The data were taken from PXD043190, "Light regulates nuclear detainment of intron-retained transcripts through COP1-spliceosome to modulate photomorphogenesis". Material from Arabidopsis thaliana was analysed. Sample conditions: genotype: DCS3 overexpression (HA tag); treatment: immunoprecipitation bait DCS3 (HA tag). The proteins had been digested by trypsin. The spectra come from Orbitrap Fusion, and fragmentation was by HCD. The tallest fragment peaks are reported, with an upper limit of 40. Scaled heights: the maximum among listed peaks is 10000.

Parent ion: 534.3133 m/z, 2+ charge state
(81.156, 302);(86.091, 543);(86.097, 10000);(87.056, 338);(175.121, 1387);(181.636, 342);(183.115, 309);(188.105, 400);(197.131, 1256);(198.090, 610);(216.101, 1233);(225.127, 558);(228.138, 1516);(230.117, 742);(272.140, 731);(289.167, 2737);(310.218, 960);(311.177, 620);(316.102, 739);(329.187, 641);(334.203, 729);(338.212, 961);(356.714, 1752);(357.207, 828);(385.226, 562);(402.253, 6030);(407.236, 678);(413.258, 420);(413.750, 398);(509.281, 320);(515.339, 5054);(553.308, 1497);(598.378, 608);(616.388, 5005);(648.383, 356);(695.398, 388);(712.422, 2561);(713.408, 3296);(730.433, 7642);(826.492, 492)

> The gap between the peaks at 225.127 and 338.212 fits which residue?
Gap of 113.085 observed, consistent with residue mass 113.084 for leucine or isoleucine (L/I).

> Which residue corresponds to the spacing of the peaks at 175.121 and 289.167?
Spacing 114.046 -> asparagine (N), residue mass 114.043.

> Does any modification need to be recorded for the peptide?
Reportable modification: yes; cyclisation to pyroglutamate on the N-terminus.

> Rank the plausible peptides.
[Gln->pyro-Glu]-QLINTLLNR (99%)

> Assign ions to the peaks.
[(175.121, "y1+"), (289.167, "y2+"), (402.253, "y3+"), (515.339, "y4+"), (616.388, "y5+"), (730.433, "y6+"), (225.127, "b2+"), (338.212, "b3+"), (553.308, "b5+"), (272.140, "y2-NH3+"), (385.226, "y3-NH3+"), (598.378, "y5-H2O+"), (712.422, "y6-H2O+"), (713.408, "y6-NH3+"), (356.714, "y6-H2O++"), (357.207, "y6-NH3++"), (826.492, "y7-NH3+"), (413.258, "y7-H2O++"), (413.750, "y7-NH3++"), (648.383, "b6-H2O+"), (197.131, "a2+"), (310.218, "a3+"), (188.105, "int. NT-CO"), (198.090, "int. NT-H2O"), (216.101, "int. NT"), (228.138, "int. IN"), (311.177, "int. INT-H2O"), (329.187, "int. INT"), (86.097, "immonium L/I"), (87.056, "immonium N")]

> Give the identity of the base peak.
The ion immonium L/I gives the peak at m/z 86.097; it corresponds to the immonium ion of leucine or isoleucine.

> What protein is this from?
Phototropin-2 (PHOT2, P93025), residues 835 to 843 (not unique: other genes encoding it, 1).